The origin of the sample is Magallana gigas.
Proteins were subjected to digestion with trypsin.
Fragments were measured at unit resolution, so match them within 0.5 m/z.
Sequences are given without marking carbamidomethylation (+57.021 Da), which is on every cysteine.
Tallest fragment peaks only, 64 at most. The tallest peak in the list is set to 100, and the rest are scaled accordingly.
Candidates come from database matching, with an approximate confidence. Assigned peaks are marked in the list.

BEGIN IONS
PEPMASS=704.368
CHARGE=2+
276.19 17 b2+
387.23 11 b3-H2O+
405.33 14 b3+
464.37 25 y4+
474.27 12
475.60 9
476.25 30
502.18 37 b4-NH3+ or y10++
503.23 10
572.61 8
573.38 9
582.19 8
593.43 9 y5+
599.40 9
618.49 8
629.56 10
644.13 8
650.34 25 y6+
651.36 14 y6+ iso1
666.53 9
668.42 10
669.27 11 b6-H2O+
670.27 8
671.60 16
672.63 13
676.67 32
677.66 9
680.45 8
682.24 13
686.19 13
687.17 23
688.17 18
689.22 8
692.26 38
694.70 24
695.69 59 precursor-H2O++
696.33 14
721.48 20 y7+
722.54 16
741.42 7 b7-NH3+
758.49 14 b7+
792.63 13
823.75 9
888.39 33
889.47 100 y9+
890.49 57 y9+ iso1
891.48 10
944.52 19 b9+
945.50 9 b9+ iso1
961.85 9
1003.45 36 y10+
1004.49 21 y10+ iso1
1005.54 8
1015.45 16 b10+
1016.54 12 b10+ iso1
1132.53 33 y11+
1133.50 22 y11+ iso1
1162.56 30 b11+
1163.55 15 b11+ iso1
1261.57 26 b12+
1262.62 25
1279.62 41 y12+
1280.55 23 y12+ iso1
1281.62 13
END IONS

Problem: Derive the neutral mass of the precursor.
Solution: 1406.721 Da, calculated as (m/z − 1.00728) × 2.

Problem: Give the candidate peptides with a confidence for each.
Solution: KFENPAAGEAFVK, near certain, 99%

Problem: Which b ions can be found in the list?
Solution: b2, b3, b7, b9, b10, b11 and b12.

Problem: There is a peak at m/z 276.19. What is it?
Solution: It is b2+ at m/z 276.19: the first 2 residues (KF), charge 1+.

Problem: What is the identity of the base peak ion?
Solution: The identity of the m/z 889.47 peak is y9+: the last 9 residues (PAAGEAFVK), charge 1+.